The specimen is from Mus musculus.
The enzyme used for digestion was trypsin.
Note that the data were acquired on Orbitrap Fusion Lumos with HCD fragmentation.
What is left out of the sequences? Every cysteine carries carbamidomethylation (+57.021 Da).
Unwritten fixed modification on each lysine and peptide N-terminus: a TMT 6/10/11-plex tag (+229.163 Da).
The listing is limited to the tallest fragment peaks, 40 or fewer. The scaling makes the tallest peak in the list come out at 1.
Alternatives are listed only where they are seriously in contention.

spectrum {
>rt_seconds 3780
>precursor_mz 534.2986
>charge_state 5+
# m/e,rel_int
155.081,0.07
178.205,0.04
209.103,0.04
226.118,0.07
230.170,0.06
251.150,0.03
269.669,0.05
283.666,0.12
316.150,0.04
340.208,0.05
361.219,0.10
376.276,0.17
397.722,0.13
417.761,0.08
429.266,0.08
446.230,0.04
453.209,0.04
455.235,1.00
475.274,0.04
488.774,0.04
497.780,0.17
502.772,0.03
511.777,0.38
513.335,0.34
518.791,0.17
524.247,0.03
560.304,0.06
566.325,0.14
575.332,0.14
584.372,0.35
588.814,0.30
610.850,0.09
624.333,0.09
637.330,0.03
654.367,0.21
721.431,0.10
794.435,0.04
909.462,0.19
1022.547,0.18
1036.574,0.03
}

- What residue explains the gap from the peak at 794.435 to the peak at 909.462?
  Delta = 115.027; match: aspartate (D) (residue mass 115.027).

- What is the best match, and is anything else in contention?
  AAGHLDDLPGALSALSDLHAHK (confidence 99%)

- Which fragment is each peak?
  455.235	b7^2
511.777	b8^2
584.372	y3
513.335	y2
588.814	b10^2
654.367	y10^2
909.462	b7
1022.547	b8
376.276	y1
518.791	y7^2
575.332	y8^2
566.325	b4
397.722	b6^2
283.666	b4^2
721.431	y4
361.219	y4^2
624.333	b11^2
610.850	y9^2
417.761	y5^2
429.266	b3
226.118	internal PGA
155.081	internal PG
230.170	tag ion
560.304	b9^2
340.208	b5^2
209.103	internal HA
446.230	b7-H2O^2
453.209	internal SDLH
475.274	y6^2
316.150	internal LSD
794.435	b6
502.772	b8-H2O^2
1036.574	y7
251.150	internal HL

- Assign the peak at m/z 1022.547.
  The peak at m/z 1022.547 comes from b8, that is, the first 8 residues (AAGHLDDL), charge 1+.

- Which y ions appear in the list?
  y1, y2, y3, y4, y5, y6, y7, y8, y9 and y10.

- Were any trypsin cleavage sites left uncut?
  None present.